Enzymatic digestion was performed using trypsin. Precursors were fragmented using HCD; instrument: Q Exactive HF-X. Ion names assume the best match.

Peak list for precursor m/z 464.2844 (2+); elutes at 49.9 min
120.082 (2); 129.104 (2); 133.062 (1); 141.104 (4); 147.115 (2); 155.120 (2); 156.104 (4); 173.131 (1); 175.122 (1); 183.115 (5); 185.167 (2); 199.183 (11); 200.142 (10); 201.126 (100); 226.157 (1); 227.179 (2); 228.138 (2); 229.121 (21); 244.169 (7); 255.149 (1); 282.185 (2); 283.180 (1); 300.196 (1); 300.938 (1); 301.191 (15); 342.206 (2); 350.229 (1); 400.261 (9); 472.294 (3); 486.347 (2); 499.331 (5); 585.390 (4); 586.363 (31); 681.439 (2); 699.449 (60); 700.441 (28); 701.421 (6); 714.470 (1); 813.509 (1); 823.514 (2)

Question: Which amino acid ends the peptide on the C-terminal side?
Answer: Lysine, symbol K.

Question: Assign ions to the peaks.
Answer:
ion	m/z
y1-H2O	129.104
y1	147.115
int. IL-CO	199.183
a2	201.126
y2-H2O	226.157
int. IL	227.179
b2	229.121
y2	244.169
int. LSV-H2O	282.185
y3-H2O	283.180
int. LSV	300.196
y3	301.191
b3	342.206
y7++	350.229
y4	400.261
y5	499.331
y6	586.363
y7-H2O	681.439
y7	699.449

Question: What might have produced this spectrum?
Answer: DILSVVGPK
ID confidence: near certain, 99%

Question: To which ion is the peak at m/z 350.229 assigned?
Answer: Identity of m/z 350.229: y7++ - the last 7 residues (LSVVGPK), charge 2+.

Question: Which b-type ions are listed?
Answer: b2 and b3.